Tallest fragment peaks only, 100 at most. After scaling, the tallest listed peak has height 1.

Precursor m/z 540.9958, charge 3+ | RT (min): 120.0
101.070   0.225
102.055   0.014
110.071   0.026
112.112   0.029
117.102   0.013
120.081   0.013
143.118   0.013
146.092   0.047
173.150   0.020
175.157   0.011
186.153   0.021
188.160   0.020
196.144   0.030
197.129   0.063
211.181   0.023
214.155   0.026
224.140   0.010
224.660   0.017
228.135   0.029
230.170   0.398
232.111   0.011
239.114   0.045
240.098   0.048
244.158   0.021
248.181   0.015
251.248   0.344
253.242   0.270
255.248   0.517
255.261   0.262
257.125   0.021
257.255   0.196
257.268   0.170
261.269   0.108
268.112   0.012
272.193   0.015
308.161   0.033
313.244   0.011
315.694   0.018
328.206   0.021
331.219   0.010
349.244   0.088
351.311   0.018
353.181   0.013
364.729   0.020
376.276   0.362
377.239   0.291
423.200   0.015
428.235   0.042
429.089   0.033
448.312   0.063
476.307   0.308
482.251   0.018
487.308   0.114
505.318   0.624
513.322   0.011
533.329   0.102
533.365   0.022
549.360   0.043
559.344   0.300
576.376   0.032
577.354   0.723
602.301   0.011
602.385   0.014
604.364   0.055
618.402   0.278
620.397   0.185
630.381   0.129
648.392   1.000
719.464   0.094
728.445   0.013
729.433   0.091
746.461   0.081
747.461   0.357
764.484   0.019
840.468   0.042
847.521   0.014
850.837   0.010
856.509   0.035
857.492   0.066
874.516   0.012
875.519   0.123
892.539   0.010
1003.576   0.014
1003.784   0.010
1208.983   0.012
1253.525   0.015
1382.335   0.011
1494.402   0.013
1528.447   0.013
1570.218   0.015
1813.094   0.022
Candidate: [+229.1629]-FVTAVQQIEK[+229.1629] [very strong]
Formula: C69[13C]8H127N15[15N]2O20
Theoretical neutral mass: 1619.9652 Da
Precursor mass error: +0.2 ppm
Bonds covered: 9 of 9
Protein: Glutathione S-transferase kappa (A0A3Q2C6M4)
Protein positions: 101-110
Taxon: Cyprinodon variegatus
Ions assigned: 101.070 is Q immonium; 102.055 is E immonium; 120.081 is F immonium; 228.135 is int VQ; 230.170 is whole tag; 244.158 is y2-H2O(2+); 257.125 is int QQ; 349.244 is a1; 364.729 is y4-H2O(2+); 376.276 is y1; 377.239 is b1; 448.312 is a2; 476.307 is b2; 487.308 is y2-H2O; 505.318 is y2; 549.360 is a3; 559.344 is b3-H2O; 577.354 is b3; 618.402 is y3; 620.397 is a4; 630.381 is b4-H2O; 648.392 is b4; 719.464 is a5; 728.445 is y4-H2O; 729.433 is y4-NH3; 746.461 is y4; 747.461 is b5; 847.521 is a6; 856.509 is y5-H2O; 874.516 is y5; 875.519 is b6; 1003.576 is b7

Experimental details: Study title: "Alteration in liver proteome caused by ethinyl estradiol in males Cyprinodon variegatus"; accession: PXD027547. Sample organism: Cyprinodon variegatus. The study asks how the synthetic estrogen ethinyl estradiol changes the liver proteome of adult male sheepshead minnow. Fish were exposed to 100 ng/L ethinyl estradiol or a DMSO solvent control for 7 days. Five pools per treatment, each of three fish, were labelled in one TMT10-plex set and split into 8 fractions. Enzymatic digestion was performed using trypsin. Measured on LTQ Orbitrap Elite.